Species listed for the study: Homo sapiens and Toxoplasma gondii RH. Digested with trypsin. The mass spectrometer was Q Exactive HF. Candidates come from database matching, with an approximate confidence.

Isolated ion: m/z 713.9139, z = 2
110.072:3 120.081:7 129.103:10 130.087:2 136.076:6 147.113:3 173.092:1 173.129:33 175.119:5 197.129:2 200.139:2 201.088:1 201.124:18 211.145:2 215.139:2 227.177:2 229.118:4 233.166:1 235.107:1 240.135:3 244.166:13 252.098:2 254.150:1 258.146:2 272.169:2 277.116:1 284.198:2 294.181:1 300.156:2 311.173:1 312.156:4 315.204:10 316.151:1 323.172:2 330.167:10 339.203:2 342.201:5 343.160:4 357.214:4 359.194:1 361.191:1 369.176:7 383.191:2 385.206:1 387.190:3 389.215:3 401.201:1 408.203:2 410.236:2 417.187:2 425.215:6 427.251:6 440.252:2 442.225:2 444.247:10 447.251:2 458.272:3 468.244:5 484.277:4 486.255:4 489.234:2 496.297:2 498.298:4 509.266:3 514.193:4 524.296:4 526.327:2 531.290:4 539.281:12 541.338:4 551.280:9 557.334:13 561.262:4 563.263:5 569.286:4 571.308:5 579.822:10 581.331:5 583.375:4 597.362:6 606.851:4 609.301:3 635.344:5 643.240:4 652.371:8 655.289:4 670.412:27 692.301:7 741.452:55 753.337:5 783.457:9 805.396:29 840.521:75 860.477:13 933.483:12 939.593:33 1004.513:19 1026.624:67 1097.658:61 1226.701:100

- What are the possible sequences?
  TVEASVVALLEAPK
Match probability: 0.99

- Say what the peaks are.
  {"129.103": "y1-H2O", "130.087": "y1-NH3", "147.113": "y1", "173.092": "int. EA-CO", "173.129": "a2", "201.088": "int. EA", "201.124": "b2", "227.177": "int. LL", "229.118": "int. VE", "240.135": "int. ASV-H2O", "244.166": "y2", "258.146": "int. ASV", "284.198": "int. VAL", "300.156": "int. VEA", "312.156": "b3-H2O", "315.204": "y3", "330.167": "b3", "357.214": "int. ASVV", "383.191": "b4-H2O", "387.190": "int. VEAS", "401.201": "b4", "444.247": "y4", "557.334": "y5", "670.412": "y6", "741.452": "y7", "840.521": "y8", "939.593": "y9", "1026.624": "y10", "1097.658": "y11", "1226.701": "y12"}